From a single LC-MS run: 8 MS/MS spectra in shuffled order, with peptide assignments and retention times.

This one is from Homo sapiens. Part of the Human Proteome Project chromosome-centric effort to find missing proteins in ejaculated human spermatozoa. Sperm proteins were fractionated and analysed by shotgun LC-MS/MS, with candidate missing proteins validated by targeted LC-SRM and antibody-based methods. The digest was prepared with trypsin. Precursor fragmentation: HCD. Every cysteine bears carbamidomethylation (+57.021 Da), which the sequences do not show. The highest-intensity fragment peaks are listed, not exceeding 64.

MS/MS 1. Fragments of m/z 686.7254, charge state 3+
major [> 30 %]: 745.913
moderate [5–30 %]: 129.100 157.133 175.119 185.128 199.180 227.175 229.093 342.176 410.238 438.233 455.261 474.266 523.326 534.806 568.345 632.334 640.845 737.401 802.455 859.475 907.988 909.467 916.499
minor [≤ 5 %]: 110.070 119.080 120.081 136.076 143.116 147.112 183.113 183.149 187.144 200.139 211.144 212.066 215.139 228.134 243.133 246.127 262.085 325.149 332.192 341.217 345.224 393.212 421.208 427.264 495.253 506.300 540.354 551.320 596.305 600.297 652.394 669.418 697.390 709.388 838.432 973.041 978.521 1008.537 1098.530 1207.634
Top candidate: LLNNLPLPDYVHPQLRR
Est. probability: 99%
Labelled peaks: 110.070: Imm-H; 136.076: Imm-Y; 175.119: y(1); 183.149: LP-CO internal; 199.180: a(2); 200.139: LN-CO internal; 211.144: LP internal; 227.175: b(2); 228.134: LN internal; 229.093: NN internal; 341.217: b(3); 342.176: LNN internal; 427.264: a(4); 438.233: b(4)-NH3; 455.261: b(4); 534.806: y(8)++; 551.320: b(5)-NH3; 568.345: b(5); 632.334: y(10)-NH3++; 640.845: y(10)++; 652.394: y(5)-NH3; 669.418: y(5); 697.390: y(11)++; 737.401: y(12)-NH3++; 745.913: y(12)++; 802.455: y(13)++; 859.475: y(14)++; 907.988: y(15)-NH3++; 916.499: y(15)++; 973.041: y(16)++
Looks chimeric with: ALIEAEKVAQVAEITYGQK, charge 3, m/z 687.71; its peaks: 147.112: y(1); 185.128: b(2); 332.192: y(3); 495.253: y(4); 596.305: y(5); 709.388: y(6); 838.432: y(7); 909.467: y(8); 1008.537: y(9); 1207.634: y(11)
RT: 61.7 min

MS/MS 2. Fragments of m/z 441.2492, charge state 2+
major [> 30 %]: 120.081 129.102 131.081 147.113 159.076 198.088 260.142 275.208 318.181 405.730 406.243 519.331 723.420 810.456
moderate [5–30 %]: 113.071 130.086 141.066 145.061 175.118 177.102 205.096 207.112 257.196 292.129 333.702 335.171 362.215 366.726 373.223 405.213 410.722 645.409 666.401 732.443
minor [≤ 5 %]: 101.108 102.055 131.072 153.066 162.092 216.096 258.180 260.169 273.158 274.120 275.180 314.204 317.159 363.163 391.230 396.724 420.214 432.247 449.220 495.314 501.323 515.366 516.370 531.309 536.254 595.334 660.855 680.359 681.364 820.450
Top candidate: ASGFLMKK
Est. probability: 99%
Labelled peaks: 101.108: Imm-K; 120.081: Imm-F; 129.102: y(1)-H2O; 130.086: y(1)-NH3; 131.081: a(2); 141.066: b(2)-H2O; 145.061: SG internal; 147.113: y(1); 159.076: b(2); 177.102: GF-CO internal; 198.088: b(3)-H2O; 205.096: GF internal; 216.096: b(3); 257.196: y(2)-H2O; 258.180: y(2)-NH3; 260.142: MK internal; 260.169: y(4)++; 274.120: SGF-H2O internal; 275.208: y(2); 292.129: SGF internal; 318.181: GFL internal; 333.702: y(5)++; 335.171: a(4); 362.215: y(6)++; 363.163: b(4); 373.223: LMK internal; 396.724: y(7)-H2O++; 405.213: SGFL internal; 405.730: y(7)++; 406.243: y(3); 432.247: p-H2O++; 449.220: GFLM internal; 501.323: y(4)-H2O; 519.331: y(4); 666.401: y(5); 723.420: y(6); 810.456: y(7)
RT: 18.2 min

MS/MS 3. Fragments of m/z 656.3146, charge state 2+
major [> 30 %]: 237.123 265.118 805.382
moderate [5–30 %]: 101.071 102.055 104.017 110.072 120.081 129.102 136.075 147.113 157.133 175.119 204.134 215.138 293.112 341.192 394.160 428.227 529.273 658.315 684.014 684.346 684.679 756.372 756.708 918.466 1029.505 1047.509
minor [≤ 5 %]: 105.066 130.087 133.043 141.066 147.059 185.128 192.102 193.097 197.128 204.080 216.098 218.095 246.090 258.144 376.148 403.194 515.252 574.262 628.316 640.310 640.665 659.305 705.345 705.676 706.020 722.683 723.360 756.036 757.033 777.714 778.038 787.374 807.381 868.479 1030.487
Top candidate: TYEIFETSHGK
Est. probability: 99%
Labelled peaks: 102.055: Imm-E; 110.072: Imm-H; 120.081: Imm-F; 129.102: y(1)-H2O; 130.087: y(1)-NH3; 136.075: Imm-Y; 147.113: y(1); 204.134: y(2); 237.123: a(2); 265.118: b(2); 293.112: YE internal; 341.192: y(3); 376.148: b(3)-H2O; 394.160: b(3); 403.194: y(7)++; 428.227: y(4); 515.252: y(9)-H2O++; 529.273: y(5); 640.310: y(6)-H2O; 658.315: y(6); 787.374: y(7)-H2O; 805.382: y(7); 918.466: y(8); 1029.505: y(9)-H2O; 1030.487: y(9)-NH3; 1047.509: y(9)
RT: 34.2 min

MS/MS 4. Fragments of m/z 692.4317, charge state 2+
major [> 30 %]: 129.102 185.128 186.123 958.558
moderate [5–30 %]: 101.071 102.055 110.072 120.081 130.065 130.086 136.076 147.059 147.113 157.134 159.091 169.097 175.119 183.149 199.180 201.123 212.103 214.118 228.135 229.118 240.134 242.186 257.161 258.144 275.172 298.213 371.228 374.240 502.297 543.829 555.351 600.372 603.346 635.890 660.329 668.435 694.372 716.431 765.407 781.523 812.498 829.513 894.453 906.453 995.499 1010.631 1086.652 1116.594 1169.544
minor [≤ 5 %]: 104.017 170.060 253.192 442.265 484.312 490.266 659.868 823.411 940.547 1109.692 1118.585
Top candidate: IAIKEILTQVQK
Est. probability: 99%
Labelled peaks: 101.071: Imm-Q; 102.055: Imm-E; 129.102: y(1)-H2O; 130.086: y(1)-NH3; 147.113: y(1); 157.134: a(2); 185.128: b(2); 228.135: QV internal; 242.186: IK internal; 257.161: y(2)-H2O; 258.144: y(2)-NH3; 275.172: y(2); 298.213: b(3); 371.228: IKE internal; 374.240: y(3); 442.265: AIKE internal; 484.312: IKEI internal; 502.297: y(4); 543.829: y(9)++; 555.351: b(5); 600.372: y(10)++; 603.346: y(5); 635.890: y(11)++; 668.435: b(6); 716.431: y(6); 781.523: b(7); 829.513: y(7); 940.547: y(8)-H2O; 958.558: y(8); 1010.631: b(9); 1086.652: y(9); 1109.692: b(10)
RT: 57.5 min

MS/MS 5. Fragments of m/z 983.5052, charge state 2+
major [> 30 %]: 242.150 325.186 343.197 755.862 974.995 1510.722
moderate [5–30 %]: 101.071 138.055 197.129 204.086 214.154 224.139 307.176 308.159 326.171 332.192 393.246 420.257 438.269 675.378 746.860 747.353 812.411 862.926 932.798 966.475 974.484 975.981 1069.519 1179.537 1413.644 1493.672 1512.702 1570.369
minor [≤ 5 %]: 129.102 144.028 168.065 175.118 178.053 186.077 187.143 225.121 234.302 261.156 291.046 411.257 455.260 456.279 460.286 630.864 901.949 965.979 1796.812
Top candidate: QITIPSQEQEHSQKANK
Est. probability: 99%
Labelled peaks: 101.071: a(1); 129.102: y(1)-H2O; 214.154: a(2); 224.139: b(2)-H2O; 225.121: b(2)-NH3; 242.150: b(2); 261.156: y(2); 325.186: b(3)-H2O; 326.171: b(3)-NH3; 332.192: y(3); 343.197: b(3); 438.269: b(4)-H2O; 456.279: b(4); 460.286: y(4); 675.378: y(6); 746.860: y(13)-H2O++; 747.353: y(13)-NH3++; 755.862: y(13)++; 812.411: y(14)++; 862.926: y(15)++; 901.949: b(16)-NH3++; 974.484: p-H2O++; 974.995: p-NH3++; 1069.519: y(9); 1413.644: y(12); 1493.672: y(13)-NH3; 1510.722: y(13)
RT: 17.0 min

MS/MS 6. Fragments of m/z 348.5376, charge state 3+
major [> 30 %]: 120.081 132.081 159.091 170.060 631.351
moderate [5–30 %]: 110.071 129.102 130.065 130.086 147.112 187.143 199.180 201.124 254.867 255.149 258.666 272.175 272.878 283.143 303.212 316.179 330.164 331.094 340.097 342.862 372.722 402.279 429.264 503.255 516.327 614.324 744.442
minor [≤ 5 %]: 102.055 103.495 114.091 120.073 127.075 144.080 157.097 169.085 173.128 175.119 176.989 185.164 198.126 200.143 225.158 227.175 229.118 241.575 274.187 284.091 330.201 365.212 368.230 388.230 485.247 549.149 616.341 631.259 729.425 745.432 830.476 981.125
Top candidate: WLLDNVRK
Est. probability: 99%
Labelled peaks: 129.102: y(1)-H2O; 130.086: y(1)-NH3; 147.112: y(1); 159.091: Imm-W; 258.666: y(4)++; 272.175: a(2); 303.212: y(2); 316.179: y(5)++; 342.862: p-NH3+++; 372.722: y(6)++; 402.279: y(3); 429.264: y(7)++; 485.247: DNVR internal; 516.327: y(4); 614.324: y(5)-NH3; 631.351: y(5); 744.442: y(6)
RT: 45.5 min

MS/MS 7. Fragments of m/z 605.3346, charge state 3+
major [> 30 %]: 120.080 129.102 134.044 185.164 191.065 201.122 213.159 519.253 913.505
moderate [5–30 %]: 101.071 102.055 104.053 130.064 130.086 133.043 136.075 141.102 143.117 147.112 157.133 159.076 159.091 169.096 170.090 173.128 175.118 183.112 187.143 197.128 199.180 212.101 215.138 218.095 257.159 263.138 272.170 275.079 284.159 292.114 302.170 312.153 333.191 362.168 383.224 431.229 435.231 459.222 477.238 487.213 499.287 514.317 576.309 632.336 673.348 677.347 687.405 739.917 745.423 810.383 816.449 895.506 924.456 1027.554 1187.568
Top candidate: VITSILCNPALLGEWK
Est. probability: 99%
Labelled peaks: 102.055: Imm-E; 129.102: y(1)-H2O; 130.086: y(1)-NH3; 133.043: Imm-C(cam); 147.112: y(1); 159.091: Imm-W; 185.164: a(2); 213.159: b(2); 284.159: ITS-H2O internal; 302.170: ITS internal; 333.191: y(2); 383.224: b(4)-H2O; 514.317: b(5); 519.253: y(4); 632.336: y(5); 745.423: y(6); 816.449: y(7); 895.506: y(8)-H2O; 913.505: y(8); 1027.554: y(9); 1187.568: y(10)
RT: 73.2 min

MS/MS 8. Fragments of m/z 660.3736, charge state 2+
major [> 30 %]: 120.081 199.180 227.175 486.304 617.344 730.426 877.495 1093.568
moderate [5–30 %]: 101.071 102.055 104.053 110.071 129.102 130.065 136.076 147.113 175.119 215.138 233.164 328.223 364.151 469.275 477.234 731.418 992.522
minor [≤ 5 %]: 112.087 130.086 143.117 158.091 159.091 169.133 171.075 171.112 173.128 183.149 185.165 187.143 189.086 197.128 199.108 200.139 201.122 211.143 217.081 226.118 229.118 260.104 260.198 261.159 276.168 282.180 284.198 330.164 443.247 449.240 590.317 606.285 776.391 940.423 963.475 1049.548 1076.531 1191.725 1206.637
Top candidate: IITDFLMPLTR
Est. probability: 99%
Labelled peaks: 104.053: Imm-M; 112.087: Imm-R-NH3; 120.081: Imm-F; 158.091: y(1)-NH3; 175.119: y(1); 183.149: PL-CO internal; 187.143: IT-CO internal; 189.086: TD-CO internal; 197.128: IT-H2O internal; 199.180: a(2); 211.143: PL internal; 215.138: IT internal; 217.081: TD internal; 227.175: b(2); 233.164: FL-CO internal; 261.159: FL internal; 276.168: y(2); 328.223: b(3); 330.164: ITD internal; 364.151: TDF internal; 443.247: b(4); 469.275: y(4)-NH3; 477.234: ITDF internal; 486.304: y(4); 590.317: b(5); 617.344: y(5); 730.426: y(6); 877.495: y(7); 992.522: y(8); 1076.531: y(9)-NH3; 1093.568: y(9)
RT: 72.2 min